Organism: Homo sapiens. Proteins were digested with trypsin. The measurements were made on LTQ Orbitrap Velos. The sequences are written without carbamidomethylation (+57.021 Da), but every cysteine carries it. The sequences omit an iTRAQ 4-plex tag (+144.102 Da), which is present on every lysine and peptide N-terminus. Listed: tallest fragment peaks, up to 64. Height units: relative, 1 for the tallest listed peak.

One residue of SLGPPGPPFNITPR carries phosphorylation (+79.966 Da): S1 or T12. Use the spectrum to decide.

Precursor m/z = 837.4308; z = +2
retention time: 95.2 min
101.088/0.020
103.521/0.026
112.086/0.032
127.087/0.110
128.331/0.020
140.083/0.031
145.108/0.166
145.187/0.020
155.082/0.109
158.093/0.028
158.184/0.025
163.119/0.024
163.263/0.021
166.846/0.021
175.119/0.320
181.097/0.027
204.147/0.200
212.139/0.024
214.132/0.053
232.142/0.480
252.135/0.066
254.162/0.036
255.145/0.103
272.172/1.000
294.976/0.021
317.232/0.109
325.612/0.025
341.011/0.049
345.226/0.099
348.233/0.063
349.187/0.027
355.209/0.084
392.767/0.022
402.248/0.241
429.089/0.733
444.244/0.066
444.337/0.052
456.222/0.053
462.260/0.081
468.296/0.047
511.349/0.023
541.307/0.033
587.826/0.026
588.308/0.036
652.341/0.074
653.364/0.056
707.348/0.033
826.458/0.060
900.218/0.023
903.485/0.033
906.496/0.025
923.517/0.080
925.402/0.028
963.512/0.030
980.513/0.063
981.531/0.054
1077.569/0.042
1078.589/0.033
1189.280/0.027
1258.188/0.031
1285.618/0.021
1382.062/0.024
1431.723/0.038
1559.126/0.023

SLGPPGPPFNIT[Phospho]PR, with T12 as the site. The observation of b1 at 232.142, b2 at 345.226 and b3 at 402.248 is consistent with T12 and inconsistent with S1.

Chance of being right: 99%
Assignments:
imm. R-NH3 112.086
internal GP-CO 127.087
intact tag 145.108
internal GP 155.082
y1-NH3 158.093
y1 175.119
a1 204.147
b1 232.142
internal GPP 252.135
y2-H2O 254.162
y2-NH3 255.145
y2 272.172
a2 317.232
b2 345.226
internal PPGP 349.187
y3-H3PO4 355.209
b3 402.248
internal PPFN 456.222
y8-H3PO4^2+ 462.260
y4-H3PO4 468.296
y11-H3PO4^2+ 587.826
y7-H3PO4 826.458
y8-H3PO4 923.517